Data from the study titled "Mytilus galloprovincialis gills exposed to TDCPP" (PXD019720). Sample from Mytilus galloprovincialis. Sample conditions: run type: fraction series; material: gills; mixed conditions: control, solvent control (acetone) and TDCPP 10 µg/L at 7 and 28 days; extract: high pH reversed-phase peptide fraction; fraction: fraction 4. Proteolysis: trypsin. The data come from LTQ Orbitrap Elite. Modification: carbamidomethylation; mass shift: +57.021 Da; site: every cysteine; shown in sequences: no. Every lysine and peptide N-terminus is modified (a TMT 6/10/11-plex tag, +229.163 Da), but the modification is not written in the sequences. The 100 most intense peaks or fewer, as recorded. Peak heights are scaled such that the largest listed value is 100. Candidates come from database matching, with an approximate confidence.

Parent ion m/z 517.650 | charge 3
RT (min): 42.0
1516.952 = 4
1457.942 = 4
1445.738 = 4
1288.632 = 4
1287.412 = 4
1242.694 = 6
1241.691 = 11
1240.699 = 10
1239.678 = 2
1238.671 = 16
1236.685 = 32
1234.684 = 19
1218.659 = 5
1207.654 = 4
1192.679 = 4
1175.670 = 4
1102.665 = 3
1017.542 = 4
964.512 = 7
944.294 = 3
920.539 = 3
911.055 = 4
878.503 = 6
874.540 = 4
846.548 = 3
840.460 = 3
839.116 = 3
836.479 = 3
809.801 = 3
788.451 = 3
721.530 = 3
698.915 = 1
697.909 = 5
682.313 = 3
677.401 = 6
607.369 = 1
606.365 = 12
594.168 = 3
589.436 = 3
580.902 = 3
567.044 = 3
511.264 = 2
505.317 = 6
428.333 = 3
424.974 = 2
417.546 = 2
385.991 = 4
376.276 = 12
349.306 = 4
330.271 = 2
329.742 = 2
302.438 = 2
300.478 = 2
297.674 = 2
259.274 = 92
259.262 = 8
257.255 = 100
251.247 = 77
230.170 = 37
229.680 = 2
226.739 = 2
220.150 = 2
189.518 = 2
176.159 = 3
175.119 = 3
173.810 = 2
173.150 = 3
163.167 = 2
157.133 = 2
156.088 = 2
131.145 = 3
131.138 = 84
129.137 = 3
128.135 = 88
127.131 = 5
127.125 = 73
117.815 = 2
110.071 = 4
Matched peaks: 127.125 reporter ion | 127.131 reporter ion | 128.135 reporter ion | 129.137 reporter ion | 131.138 reporter ion | 131.145 reporter ion | 230.170 tag ion | 376.276 y1 | 505.317 y2 | 606.365 y3 | 607.369 y3 M+1 | 677.401 y4 | 846.548 a4 | 874.540 b4 | 964.512 y7 | 1175.670 b7
What it could be:
- KESAATEK: 90%
Formula: C59[13C]12H122N13[15N]3O21
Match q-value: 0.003
Protein: Actin-modulator (MGAL_10B002664, A0A8B6D0L8)
Species: Mytilus galloprovincialis
Neutral mass: 1549.928 Da